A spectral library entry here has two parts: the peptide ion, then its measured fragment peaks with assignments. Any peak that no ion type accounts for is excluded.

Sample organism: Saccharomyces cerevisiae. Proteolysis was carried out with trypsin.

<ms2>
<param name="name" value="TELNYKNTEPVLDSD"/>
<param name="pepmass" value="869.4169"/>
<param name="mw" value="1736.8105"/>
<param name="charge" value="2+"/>
<moz>231.094 318.090 336.104 345.142 431.174 441.192 458.224 482.739 604.260 621.285 645.307 732.364 845.415 846.408 863.429 875.401 936.477 964.474 1093.511 1271.607</moz>
<RelativeIntensity>40 48 55 35 51 33 100 27 32 21 58 23 36 34 63 28 30 47 93 35</RelativeIntensity>
<assignment>"b2" "y3-H2O" "y3" "int. NTE" "y4-H2O" "b4-NH3" "b4" "b8(2+)" "b5-NH3" "b5" "y6" "b6-NH3" "b7-H2O" "b7-NH3" "b7" "y8" "a8" "b8" "b9" "b11-H2O"</assignment>
</ms2>
ID confidence: near certain